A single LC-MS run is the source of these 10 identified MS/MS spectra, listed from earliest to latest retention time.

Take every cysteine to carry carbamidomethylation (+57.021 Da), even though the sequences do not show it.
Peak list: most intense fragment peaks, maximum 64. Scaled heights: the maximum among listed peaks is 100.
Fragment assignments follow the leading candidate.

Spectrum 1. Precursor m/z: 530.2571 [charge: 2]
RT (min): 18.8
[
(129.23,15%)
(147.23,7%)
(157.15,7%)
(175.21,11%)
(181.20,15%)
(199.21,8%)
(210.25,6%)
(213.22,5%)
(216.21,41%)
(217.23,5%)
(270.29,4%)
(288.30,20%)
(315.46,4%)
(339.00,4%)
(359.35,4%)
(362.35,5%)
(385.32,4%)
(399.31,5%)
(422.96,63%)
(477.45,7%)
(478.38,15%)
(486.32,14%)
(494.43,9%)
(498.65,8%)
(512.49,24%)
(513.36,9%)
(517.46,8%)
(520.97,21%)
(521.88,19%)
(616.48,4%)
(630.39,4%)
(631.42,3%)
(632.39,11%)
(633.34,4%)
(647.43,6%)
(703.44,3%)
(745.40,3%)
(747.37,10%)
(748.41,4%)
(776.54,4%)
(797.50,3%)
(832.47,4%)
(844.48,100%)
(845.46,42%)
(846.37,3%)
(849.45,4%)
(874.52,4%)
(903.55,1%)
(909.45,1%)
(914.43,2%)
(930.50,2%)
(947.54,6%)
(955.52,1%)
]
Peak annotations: y1 +R (175.21) | y2 +L (288.30) | y3 +A (359.35) | y5 +SA (517.46) | y6 +D (632.39) | y7 +D (747.37) | y8 +P (844.48) | y8++ (422.96) | b2 +SQ (216.21) | b6 (630.39) | y1-H2O (157.15) | y2-H2O (270.29) | y9-NH3 (955.52) | b2-NH3 (199.21) | y6 M+1 (633.34) | y7 M+1 (748.41) | y8 M+1 (845.46)
Peptide: SQPDDSAALR
Match confidence: 99%
Mods: none | Calculated mass: 1058.4993 Da | Stretches of unproven order: S1-Q2

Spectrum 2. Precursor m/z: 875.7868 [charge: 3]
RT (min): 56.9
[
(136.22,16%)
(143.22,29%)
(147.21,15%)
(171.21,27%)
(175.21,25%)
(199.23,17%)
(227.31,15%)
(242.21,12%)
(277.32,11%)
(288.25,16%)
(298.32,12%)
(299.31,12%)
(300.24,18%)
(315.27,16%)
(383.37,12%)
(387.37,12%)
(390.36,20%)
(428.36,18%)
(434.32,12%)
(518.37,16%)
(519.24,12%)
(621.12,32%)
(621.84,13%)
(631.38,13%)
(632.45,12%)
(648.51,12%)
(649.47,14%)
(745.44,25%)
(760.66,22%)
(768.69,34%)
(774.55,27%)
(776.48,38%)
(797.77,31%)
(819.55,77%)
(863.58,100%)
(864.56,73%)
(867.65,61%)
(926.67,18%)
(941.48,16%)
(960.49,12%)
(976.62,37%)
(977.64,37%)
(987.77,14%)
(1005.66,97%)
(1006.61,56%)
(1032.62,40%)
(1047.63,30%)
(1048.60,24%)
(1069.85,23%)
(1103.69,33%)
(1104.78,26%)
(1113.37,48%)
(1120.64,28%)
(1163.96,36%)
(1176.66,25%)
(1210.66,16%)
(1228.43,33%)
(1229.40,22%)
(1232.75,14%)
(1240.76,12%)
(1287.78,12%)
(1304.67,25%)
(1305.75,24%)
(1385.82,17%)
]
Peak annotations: y1 +R (175.21) | y2 +I (288.25) | y3 +V (387.37) | y6 +PFE (760.66) | y9 +GTN (1032.62) | y10 +A (1103.69) | y11 +H (1240.76) | y11++ (621.12) | y16++ (926.67) | y18++ +GT (1005.66) | y19++ +Q (1069.85) | y20++ +S (1113.37) | y21++ +T (1163.96) | y21+++ (776.48) | y22++ +E (1228.43) | y22+++ (819.55) | b2 +AV (171.21) | b3 +E (300.24) | b13 (1385.82) | b15++ +HA (797.77) | b4-H2O (383.37) | b17-H2O++ (867.65) | a2 (143.22) | Y immonium (136.22) | y10 M+1 (1104.78)
Peptide: AVETSQGTHLVYVHAGTNPFEVIR
Match confidence: 99%
Mods: none | Calculated mass: 2624.3347 Da | Stretches of unproven order: A1-V2, G7-T8, H9-V13, G16-N18, P19-E21

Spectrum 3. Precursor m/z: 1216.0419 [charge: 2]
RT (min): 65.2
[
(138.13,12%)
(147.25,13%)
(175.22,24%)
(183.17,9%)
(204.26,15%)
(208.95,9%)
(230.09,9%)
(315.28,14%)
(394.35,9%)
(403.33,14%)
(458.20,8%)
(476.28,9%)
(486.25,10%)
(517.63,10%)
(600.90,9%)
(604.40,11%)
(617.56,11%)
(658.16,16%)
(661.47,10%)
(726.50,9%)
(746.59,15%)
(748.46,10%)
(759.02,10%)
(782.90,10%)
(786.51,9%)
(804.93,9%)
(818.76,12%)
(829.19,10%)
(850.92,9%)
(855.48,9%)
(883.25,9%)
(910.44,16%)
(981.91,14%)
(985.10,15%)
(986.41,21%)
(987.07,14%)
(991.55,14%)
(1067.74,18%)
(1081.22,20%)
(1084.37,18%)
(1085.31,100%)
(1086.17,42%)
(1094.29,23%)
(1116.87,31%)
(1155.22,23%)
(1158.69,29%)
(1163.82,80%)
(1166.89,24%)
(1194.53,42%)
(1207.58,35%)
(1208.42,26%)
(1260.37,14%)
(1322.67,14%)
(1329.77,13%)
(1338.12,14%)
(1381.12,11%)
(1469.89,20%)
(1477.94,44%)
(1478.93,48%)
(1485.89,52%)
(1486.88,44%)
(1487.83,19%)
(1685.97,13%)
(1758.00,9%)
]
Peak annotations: y1 +R (175.22) | y3 +PM (403.33) | y5 +SN (604.40) | y6 +G (661.47) | y7 +S (748.46) | y11 (1194.53) | y12 +Q (1322.67) | y13 +F (1469.89) | y15 +SE (1685.97) | y21++ (1166.89) | b6 (617.56) | b7 +E (746.59) | b5-H2O (486.25) | a5 (476.28)
Peptide: VPSGYLESEFQETTDSGSNPMR
Match confidence: 99%
Mods: none | Calculated mass: 2430.0645 Da | Stretches of unproven order: P2-L6, S8-E9, E12-D15, S18-N19, P20-M21

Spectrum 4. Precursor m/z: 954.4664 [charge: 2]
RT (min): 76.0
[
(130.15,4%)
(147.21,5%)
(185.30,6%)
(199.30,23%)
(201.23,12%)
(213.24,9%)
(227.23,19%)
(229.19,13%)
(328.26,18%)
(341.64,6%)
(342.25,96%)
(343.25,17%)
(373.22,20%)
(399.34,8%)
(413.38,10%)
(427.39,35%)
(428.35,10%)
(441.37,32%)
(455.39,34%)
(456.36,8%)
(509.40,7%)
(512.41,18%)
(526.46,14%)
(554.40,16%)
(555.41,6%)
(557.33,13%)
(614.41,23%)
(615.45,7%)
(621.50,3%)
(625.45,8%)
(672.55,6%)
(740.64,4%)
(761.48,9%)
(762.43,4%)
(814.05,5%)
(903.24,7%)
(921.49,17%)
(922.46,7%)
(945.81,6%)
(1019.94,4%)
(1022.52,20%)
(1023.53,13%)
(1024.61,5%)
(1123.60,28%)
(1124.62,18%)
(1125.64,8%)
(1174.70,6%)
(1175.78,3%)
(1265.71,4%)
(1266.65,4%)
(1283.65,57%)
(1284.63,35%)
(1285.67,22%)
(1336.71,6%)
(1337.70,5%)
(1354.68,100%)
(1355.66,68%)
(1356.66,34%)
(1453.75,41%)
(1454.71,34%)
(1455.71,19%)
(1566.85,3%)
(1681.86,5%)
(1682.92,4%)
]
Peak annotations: y1 +K (147.21) | y3 +PE (373.22) | y5 +PS (557.33) | y6 +G (614.41) | y7 +F (761.48) | y8 +C (921.49) | y9 +T (1022.52) | y10 +T (1123.60) | y11 +C (1283.65) | y12 +A (1354.68) | y13 +V (1453.75) | y14 +I (1566.85) | y15 +D (1681.86) | b2 +LL (227.23) | b3 +D (342.25) | b4 +I (455.39) | b5 +V (554.40) | b6 +A (625.45) | y1-NH3 (130.15) | y11-H2O (1265.71) | y12-H2O (1336.71) | a2 (199.30) | a4 (427.39) | a5 (526.46) | b4 M+1 (456.36) | b5 M+1 (555.41) | y6 M+1 (615.45) | y7 M+1 (762.43) | y8 M+1 (922.46) | y9 M+1 (1023.53) | y10 M+1 (1124.62) | y11 M+1 (1284.63) | y12 M+1 (1355.66) | y13 M+1 (1454.71) | y15 M+1 (1682.92)
Peptide: LLDIVACTTCFGPSPEK
Match confidence: 99%
Mods: only the fixed ones | Calculated mass: 1906.9169 Da | Stretches of unproven order: P13-S14, P15-E16

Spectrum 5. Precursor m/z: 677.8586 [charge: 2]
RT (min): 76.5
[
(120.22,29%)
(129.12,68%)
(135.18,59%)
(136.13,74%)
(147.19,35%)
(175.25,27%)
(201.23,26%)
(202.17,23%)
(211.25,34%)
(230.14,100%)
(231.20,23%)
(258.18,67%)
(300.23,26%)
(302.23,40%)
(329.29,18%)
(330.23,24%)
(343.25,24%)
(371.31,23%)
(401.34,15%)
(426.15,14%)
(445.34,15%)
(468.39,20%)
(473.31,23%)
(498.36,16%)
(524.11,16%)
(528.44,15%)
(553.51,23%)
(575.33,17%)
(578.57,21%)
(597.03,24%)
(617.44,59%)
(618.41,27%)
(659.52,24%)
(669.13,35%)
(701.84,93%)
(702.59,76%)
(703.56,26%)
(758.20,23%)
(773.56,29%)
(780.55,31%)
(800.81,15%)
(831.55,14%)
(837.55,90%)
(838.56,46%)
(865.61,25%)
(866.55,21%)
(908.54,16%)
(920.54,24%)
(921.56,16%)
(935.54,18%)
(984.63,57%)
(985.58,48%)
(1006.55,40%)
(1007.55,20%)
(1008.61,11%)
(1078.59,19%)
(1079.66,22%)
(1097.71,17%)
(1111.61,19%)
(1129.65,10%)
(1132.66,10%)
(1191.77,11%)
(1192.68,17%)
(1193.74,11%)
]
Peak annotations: y1 +K (147.19) | y5 (617.44) | y6 +Y (780.55) | y7 +G (837.55) | y8 +F (984.63) | y9 +L (1097.71) | b2 +AG (129.12) | b3 +E (258.18) | b4 +L (371.31) | b6 +FG (575.33) | a3 (230.14) | a4 (343.25) | a9 (920.54) | parent-H2O++ (669.13) | F immonium (120.22) | Y immonium (136.13) | y5 M+1 (618.41) | y7 M+1 (838.56)
Peptide: AGELFGYPLM[+15.9949]IK
Match confidence: 99%
Mods: oxidation on M10 | Calculated mass: 1353.7003 Da | Stretches of unproven order: A1-G2, P8-I11

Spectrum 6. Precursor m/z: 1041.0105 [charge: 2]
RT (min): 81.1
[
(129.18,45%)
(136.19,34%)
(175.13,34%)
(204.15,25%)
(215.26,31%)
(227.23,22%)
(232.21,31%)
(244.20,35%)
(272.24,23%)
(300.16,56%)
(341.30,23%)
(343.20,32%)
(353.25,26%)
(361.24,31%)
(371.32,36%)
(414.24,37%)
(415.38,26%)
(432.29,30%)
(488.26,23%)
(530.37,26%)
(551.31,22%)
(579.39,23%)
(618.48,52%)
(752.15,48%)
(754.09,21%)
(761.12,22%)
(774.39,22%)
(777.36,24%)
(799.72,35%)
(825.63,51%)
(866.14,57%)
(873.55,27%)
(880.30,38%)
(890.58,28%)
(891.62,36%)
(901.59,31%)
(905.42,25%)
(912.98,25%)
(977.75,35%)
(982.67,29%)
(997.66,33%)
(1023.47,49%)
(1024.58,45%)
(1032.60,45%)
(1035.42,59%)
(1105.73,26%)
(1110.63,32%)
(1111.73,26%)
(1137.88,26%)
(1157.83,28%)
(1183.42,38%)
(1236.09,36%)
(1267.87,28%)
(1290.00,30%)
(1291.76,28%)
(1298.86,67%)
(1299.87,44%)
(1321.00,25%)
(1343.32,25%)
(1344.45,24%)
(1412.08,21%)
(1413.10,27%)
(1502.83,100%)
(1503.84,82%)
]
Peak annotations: y1 +R (175.13) | y6 (618.48) | y9 +FLV (977.75) | y14 (1502.83) | y14++ (752.15) | y15++ +F (825.63) | b4 (432.29) | b5 +F (579.39) | b3-H2O (343.20) | b4-H2O (414.24) | b8-H2O (901.59) | a5 (551.31) | y2 or a2 (232.21) | y3 or b3 (361.24) | y14 M+1 (1503.84)
Peptide: CVTAFPDQQGFLVGSIEGR
Match confidence: 90%
Mods: only the fixed ones | Calculated mass: 2080.0048 Da | From protein: Protein RAE1 (RAE1, Q38942) | Residues: 202-220 | Stretches of unproven order: C1-A4, P6-G10, F11-V13, G14-G18

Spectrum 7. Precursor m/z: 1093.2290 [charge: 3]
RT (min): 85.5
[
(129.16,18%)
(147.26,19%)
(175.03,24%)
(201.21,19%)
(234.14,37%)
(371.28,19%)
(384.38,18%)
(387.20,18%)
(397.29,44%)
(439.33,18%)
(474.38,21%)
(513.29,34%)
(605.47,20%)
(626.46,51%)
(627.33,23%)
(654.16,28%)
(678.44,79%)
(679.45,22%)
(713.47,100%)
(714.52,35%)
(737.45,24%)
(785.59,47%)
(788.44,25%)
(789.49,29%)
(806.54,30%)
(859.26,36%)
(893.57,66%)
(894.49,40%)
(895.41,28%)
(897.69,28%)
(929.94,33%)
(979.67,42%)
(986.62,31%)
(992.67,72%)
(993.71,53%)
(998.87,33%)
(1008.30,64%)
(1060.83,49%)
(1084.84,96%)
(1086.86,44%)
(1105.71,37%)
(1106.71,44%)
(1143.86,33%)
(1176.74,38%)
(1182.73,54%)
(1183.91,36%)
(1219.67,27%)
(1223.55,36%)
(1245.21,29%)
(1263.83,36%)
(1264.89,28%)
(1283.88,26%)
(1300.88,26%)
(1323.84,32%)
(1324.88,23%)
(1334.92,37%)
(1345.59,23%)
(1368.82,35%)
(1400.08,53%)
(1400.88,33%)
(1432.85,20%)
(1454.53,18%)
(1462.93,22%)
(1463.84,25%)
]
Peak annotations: y1 +K (147.26) | y2 +S (234.14) | y3 +Y (397.29) | y6 +PAL (678.44) | y7 +Q (806.54) | y8 +S (893.57) | y9 +V (992.67) | y10 +L (1105.71) | y11 +A (1176.74) | y12 +S (1263.83) | y13 +A (1334.92) | y14 +Q (1462.93) | b5 (513.29) | b7 +SL (713.47) | b17++ (785.59) | b18++ +F (859.26) | b21++ +VQA (1008.30) | b24++ +SAL (1143.86) | b27++ +VSQ (1300.88) | y7-H2O (788.44) | y7-NH3 (789.49) | a1 or y1-H2O (129.16) | y6 M+1 (679.45) | b7 M+1 (714.52) | y8 M+1 (894.49) | y9 M+1 (993.71) | y12 M+1 (1264.89) | y14 M+1 (1463.84)
Peptide: RGSIVSLPGGDGTGEADFVQASALVSQPALYSK
Match confidence: 99%
Mods: none | Calculated mass: 3276.6626 Da | Stretches of unproven order: R1-V5, S6-L7, P8-D17, P28-L30

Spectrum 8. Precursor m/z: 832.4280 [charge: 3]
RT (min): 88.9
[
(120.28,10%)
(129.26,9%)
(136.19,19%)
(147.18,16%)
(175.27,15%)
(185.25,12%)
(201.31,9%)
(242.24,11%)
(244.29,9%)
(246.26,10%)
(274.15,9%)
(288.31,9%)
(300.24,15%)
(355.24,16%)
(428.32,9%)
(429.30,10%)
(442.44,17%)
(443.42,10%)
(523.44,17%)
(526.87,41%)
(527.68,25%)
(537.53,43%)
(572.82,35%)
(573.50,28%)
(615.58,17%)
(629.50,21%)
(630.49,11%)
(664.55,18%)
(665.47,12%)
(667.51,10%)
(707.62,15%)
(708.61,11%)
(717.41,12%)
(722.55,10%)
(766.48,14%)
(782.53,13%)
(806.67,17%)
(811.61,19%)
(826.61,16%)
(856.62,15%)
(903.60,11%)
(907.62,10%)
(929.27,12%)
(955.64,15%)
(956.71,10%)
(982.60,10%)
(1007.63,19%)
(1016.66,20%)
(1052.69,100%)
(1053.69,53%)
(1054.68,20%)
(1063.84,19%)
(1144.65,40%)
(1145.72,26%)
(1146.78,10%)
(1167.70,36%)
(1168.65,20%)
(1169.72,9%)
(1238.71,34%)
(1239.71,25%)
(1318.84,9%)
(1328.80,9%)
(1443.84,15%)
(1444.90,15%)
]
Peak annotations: y1 +R (175.27) | y2 +I (288.31) | y5 +FTQ (664.55) | y6 +F (811.61) | y8 +GS (955.64) | y9 +P (1052.69) | y9++ (526.87) | y10 +D (1167.70) | y11 +A (1238.71) | b4 (442.44) | b9 (903.60) | b10 +L (1016.66) | b11++ +G (537.53) | b12 +A (1144.65) | b12++ (572.82) | b13++ +I (629.50) | b14 +A (1328.80) | b15 +D (1443.84) | b15++ (722.55) | y12-H2O++ (667.51) | b19-H2O++ (907.62) | parent-H2O+++ (826.61) | F immonium (120.28) | Y immonium (136.19) | y8 M+1 (956.71) | y9 M+1 (1053.69) | b12 M+1 (1145.72) | y10 M+1 (1168.65) | y11 M+1 (1239.71) | b15 M+1 (1444.90)
Peptide: ADRVPGYSGLGAIADPGSFFTQIR
Match confidence: 99%
Mods: none | Calculated mass: 2494.2605 Da | Stretches of unproven order: A1-V4, P5-G9, G17-S18, F20-Q22

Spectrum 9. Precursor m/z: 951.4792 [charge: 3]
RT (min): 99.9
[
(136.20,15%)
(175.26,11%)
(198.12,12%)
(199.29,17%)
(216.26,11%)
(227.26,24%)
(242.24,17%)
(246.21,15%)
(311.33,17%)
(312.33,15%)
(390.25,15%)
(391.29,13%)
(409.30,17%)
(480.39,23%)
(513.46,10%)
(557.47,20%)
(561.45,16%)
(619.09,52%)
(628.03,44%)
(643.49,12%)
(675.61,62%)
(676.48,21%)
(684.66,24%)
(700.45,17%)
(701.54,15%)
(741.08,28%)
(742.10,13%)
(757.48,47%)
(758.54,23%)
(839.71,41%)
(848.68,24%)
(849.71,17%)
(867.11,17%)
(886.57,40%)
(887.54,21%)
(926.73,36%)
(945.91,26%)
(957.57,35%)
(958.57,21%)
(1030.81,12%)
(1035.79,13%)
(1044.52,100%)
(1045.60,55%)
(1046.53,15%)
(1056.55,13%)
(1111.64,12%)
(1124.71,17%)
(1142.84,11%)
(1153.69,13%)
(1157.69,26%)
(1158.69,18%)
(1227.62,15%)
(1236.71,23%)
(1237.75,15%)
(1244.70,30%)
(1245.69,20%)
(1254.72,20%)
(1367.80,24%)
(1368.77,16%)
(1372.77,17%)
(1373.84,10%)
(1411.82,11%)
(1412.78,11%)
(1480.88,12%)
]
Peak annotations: y1 +R (175.26) | y2 +A (246.21) | y3 +Y (409.30) | y4 +A (480.39) | y5 +Y (643.49) | y6 +G (700.45) | y7 +G (757.48) | y8 +E (886.57) | y9 +A (957.57) | y10 +S (1044.52) | y11 +I (1157.69) | y12 +S (1244.70) | y13 +Q (1372.77) | b11 (1153.69) | b12 +T (1254.72) | b12++ (628.03) | b13 +L (1367.80) | b13++ (684.66) | b14 +L (1480.88) | b14++ (741.08) | b16++ +QS (848.68) | y12-NH3 (1227.62) | b12-H2O (1236.71) | b13-H2O++ (675.61) | b16-H2O++ (839.71) | parent-H2O+++ (945.91) | Y immonium (136.20) | y7 M+1 (758.54) | y8 M+1 (887.54) | y9 M+1 (958.57) | y10 M+1 (1045.60) | y11 M+1 (1158.69) | b12-H2O M+1 (1237.75) | y12 M+1 (1245.69) | b13 M+1 (1368.77) | y13 M+1 (1373.84)
Peptide: LPTPTLDAESQTLLQSISAEGGYAYAR
Match confidence: 99%
Mods: none | Calculated mass: 2851.4240 Da | Stretches of unproven order: L1-Q11

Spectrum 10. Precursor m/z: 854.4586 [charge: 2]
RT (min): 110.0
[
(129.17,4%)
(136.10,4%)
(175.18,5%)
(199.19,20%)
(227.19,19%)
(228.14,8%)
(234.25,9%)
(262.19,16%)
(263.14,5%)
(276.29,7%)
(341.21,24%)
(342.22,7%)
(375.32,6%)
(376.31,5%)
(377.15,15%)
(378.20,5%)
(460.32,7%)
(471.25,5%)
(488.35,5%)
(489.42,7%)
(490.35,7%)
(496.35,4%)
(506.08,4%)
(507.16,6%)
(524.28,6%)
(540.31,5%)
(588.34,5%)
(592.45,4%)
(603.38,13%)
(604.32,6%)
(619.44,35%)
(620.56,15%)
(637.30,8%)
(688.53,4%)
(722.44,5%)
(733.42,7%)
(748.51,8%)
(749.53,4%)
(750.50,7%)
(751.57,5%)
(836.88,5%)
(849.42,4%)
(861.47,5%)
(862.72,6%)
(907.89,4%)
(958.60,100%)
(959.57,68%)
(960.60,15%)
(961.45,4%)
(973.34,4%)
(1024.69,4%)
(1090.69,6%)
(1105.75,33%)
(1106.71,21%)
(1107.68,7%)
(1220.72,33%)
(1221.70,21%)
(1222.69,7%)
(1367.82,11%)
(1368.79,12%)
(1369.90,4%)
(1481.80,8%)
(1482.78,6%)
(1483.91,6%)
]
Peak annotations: y1 +R (175.18) | y2 +T (276.29) | y3 +V (375.32) | y5 +PF (619.44) | y6 +E (748.51) | y7 +L (861.47) | y8 +P (958.60) | y9 +F (1105.75) | y10 +D (1220.72) | y11 +F (1367.82) | y12 +N (1481.80) | b2 +LL (227.19) | b3 +N (341.21) | b4 +F (488.35) | b5 +D (603.38) | b6 +F (750.50) | b8 +PL (960.60) | b4-NH3 (471.25) | b6-NH3 (733.42) | a2 (199.19) | a4 (460.32) | a6 (722.44) | b5 M+1 (604.32) | y5 M+1 (620.56) | y6 M+1 (749.53) | y8 M+1 (959.57) | b8 M+1 (961.45) | y9 M+1 (1106.71) | y10 M+1 (1221.70) | y11 M+1 (1368.79) | y12 M+1 (1482.78)
Peptide: LLNFDFPLEPFVTR
Match confidence: 99%
Mods: none | Calculated mass: 1706.9032 Da | Stretches of unproven order: P10-F11

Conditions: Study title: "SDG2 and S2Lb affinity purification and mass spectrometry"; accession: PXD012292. Organism of origin: Arabidopsis thaliana. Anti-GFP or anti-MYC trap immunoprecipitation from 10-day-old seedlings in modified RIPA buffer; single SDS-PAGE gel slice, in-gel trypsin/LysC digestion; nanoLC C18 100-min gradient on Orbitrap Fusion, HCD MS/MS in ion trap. Conditions of this sample: material: seedlings; time: 10 days old. Proteins were proteolysed with trypsin. Instrument | Orbitrap Fusion. Fragment tolerance: 0.5 m/z.